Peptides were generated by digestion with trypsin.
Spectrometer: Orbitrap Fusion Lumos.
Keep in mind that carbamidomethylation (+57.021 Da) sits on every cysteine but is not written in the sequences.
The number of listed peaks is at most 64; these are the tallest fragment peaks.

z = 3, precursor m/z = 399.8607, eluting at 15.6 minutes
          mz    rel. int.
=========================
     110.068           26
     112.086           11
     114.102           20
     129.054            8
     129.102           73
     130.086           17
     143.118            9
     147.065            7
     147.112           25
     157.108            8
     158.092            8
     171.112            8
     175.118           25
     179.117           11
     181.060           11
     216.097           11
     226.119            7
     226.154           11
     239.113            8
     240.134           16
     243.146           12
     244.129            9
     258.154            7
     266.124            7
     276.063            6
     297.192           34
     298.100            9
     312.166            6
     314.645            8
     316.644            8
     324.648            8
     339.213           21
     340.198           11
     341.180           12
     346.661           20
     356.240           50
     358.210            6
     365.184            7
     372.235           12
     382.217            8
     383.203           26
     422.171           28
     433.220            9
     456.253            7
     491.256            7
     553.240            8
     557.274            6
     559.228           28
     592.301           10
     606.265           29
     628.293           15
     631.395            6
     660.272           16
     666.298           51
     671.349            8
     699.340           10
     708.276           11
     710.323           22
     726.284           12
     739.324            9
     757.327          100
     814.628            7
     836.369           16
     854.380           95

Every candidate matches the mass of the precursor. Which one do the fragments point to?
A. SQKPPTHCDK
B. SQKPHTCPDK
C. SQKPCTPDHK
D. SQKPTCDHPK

The peptide is SQKPPTHCDK (A).

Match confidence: 0.99
Matched peaks: 147.112 y1, 422.171 y3, 559.228 y4, 660.272 y5, 757.327 y6, 854.380 y7, 216.097 b2, 129.102 y1-H2O, 130.086 y1-NH3, 244.129 y2-H2O, 739.324 y6-H2O, 836.369 y7-H2O, 433.220 int PPTH, 708.276 int PPTHCD